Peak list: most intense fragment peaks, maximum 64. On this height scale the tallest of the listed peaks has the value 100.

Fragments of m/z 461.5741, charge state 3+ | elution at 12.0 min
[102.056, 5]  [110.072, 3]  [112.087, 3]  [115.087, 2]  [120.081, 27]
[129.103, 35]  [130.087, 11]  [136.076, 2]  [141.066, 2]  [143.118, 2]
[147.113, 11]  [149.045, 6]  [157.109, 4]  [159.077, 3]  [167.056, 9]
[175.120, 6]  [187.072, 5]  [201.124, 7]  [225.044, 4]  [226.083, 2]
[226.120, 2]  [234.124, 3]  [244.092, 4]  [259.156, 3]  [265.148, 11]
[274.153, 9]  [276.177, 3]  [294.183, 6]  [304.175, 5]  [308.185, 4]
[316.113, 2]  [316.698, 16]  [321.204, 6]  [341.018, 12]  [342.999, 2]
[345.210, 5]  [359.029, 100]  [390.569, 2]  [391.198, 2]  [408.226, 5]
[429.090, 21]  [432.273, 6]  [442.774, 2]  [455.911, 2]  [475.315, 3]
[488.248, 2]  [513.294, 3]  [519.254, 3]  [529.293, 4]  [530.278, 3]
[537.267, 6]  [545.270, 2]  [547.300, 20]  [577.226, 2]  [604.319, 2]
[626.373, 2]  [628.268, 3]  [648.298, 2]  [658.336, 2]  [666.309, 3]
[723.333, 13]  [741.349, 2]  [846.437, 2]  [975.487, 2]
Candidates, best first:
1) RFKDLGEENFK, probability 99%
Error: +1.1 ppm | Cleavages seen: 9 of 10 | Organism: Homo sapiens | Measured neutral mass: 1381.700 Da
Identified fragments: 147.113 [y1], 294.183 [y2], 408.226 [y3], 537.267 [y4], 666.309 [y5], 723.333 [y6], 304.175 [b2], 432.273 [b3], 547.300 [b4], 274.153 [b4++], 975.487 [b8], 488.248 [b8++], 545.270 [b9++], 129.103 [y1-H2O], 130.087 [y1-NH3], 391.198 [y3-NH3], 519.254 [y4-H2O], 648.298 [y5-H2O], 529.293 [b4-H2O], 530.278 [b4-NH3], 265.148 [b4-H2O++], 316.113 [int(GEE)], 102.056 [immonium E], 112.087 [immonium R-NH3], 120.081 [immonium F]

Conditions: Taxon: Homo sapiens. The sample: strain: HUVEC (primary human umbilical vein endothelial cells); treatment: untreated; method: shotgun LC-MS/MS, Q Exactive. Fragmentation mode: HCD.